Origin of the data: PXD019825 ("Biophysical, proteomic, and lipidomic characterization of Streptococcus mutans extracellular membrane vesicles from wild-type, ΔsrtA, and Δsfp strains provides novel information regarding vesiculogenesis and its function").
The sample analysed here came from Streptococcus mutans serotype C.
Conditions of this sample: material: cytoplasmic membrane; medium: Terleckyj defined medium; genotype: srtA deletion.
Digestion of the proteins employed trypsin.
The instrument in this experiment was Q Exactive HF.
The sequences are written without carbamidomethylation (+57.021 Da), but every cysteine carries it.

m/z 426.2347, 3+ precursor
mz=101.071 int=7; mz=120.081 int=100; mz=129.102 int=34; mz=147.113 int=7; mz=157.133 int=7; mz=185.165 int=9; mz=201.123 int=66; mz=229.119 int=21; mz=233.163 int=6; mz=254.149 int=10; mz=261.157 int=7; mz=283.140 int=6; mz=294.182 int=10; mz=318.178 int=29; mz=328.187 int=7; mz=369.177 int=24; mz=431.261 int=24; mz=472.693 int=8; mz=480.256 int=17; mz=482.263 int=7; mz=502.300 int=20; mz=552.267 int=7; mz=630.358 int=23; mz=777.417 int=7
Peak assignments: y1 +K 147.113; y2 +N 261.157; y3 +G 318.178; y4 +L 431.261; y5 +A 502.300; y7 +GA 630.358; b2 +DL 229.119; y1-18 129.102; b4-18 369.177; b5-18 482.263; a2 201.123; imm F 120.081
Likeliest peptide: DLGTIFGAALGNK
Conf.: 0.99
Mods: none | Calculated monoisotopic mass: 1275.6823 Da | Mass error: -0.0 ppm | Explained intensity: 78% | Source protein: NCS2 family permease (IGS65_005830, A0AAX1K1M6) | Location: 251-263 | Taxon: Streptococcus mutans | Measured neutral mass: 1275.682 Da | Residues whose order the peaks leave open: D1-L2, G3-F6, G7-A8